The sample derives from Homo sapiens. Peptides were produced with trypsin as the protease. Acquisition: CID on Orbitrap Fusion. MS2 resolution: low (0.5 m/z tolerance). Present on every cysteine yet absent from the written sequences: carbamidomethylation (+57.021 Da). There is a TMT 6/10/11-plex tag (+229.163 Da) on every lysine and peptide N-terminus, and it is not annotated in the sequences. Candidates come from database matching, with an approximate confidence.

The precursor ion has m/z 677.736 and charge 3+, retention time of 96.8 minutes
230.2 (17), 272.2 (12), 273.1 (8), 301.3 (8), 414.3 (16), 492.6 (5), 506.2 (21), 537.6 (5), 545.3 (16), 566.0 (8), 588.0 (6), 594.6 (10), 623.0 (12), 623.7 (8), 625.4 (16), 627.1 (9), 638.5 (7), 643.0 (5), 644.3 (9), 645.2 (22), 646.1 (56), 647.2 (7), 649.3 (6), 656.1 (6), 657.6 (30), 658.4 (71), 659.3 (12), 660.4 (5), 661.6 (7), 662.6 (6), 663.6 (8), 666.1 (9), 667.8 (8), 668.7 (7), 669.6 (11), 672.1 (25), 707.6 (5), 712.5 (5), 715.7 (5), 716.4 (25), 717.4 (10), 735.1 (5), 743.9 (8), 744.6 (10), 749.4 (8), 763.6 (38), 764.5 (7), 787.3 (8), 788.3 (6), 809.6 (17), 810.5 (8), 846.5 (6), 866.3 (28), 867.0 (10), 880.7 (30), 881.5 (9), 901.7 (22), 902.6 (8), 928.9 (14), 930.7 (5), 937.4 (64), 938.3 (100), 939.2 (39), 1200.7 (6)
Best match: ALMELGGGKPLPHPR
P(correct): 99%
Matched intensity: 38% | Precursor neutral mass: 2030.186 Da | Order taken from the database: E4-L5, P10-L11, P12-H13
Ions assigned:
658.4,b9^2+
763.6,b11^2+
880.7,b13^2+
866.3,y14^2+
716.4,y6
672.1,prec-H2O^3+
506.2,y4
809.6,y13^2+
414.3,b2
545.3,b3
928.9,b14^2+
623.0,y10^2+
272.2,y2
717.4,y6 iso1
594.6,y9^2+
566.0,y8^2+
301.3,b1
743.9,y12^2+
537.6,y7^2+
735.1,y12-H2O^2+